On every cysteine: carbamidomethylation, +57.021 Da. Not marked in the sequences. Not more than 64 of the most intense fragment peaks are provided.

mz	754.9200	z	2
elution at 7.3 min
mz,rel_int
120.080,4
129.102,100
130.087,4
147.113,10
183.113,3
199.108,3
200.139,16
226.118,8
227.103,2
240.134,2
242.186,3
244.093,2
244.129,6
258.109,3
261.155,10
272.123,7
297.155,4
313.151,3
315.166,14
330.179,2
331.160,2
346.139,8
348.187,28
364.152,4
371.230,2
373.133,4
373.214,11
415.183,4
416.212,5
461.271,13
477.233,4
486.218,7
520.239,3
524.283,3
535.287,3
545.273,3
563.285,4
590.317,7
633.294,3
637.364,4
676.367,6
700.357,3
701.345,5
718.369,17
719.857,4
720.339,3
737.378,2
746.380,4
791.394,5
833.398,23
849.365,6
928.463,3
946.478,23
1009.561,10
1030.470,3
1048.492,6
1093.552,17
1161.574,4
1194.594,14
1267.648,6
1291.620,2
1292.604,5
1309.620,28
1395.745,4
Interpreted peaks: y1 +K = 147.113 | y3 +PE = 373.214 | y9 = 1009.561 | y11 +EE = 1267.648 | y12 +K = 1395.745 | b2 +IK = 242.186 | b3 +E = 371.230 | y1-H2O = 129.102 | y1-NH3 = 130.087
ID: IKEEPVNVNIPEK (90%)
Elemental formula: C67H113N17O22
Share of listed intensity explained: 28%
Bond coverage: 6 of 12
Neutral mass: 1507.825 Da

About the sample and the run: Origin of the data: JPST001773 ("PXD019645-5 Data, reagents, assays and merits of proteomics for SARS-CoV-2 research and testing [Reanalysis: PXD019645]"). Protease: trypsin. MS instrument: Orbitrap Fusion Lumos.